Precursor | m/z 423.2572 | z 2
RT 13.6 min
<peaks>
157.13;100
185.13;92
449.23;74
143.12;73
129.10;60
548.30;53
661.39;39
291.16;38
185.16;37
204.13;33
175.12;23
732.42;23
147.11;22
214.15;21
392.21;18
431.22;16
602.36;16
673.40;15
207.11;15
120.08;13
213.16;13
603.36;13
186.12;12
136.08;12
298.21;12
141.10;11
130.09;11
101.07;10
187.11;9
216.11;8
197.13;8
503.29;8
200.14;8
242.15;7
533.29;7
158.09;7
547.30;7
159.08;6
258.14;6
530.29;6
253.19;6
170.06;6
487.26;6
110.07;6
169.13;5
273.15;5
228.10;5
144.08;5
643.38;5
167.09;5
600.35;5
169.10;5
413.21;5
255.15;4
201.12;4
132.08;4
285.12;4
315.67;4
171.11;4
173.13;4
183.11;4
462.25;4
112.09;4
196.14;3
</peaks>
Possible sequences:
  LALVGTSGK, very strong, 99%
Modified residues: none; Theoretical neutral mass: 844.5018 Da; Error: -2.3 ppm; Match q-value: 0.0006; Neutral mass: 844.500 Da; Residues whose order the peaks leave open: none
What each peak is: y1-H2O = 129.10 | y1-NH3 = 130.09 | y1 = 147.11 | a2 = 157.13 | internal GT = 159.08 | b2 = 185.13 | internal LV-CO = 185.16 | y2-H2O = 186.12 | y2-NH3 = 187.11 | y2 = 204.13 | internal LV = 213.16 | y5-H2O²⁺ = 216.11 | internal VGT = 258.14 | y3-H2O = 273.15 | y3 = 291.16 | b3 = 298.21 | y4 = 392.21 | y5-H2O = 431.22 | y5 = 449.23 | y6-H2O = 530.29 | y6 = 548.30 | y7-H2O = 643.38 | y7 = 661.39 | y8 = 732.42

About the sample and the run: The protease here was trypsin. Instrument = Q Exactive HF; fragmentation = HCD.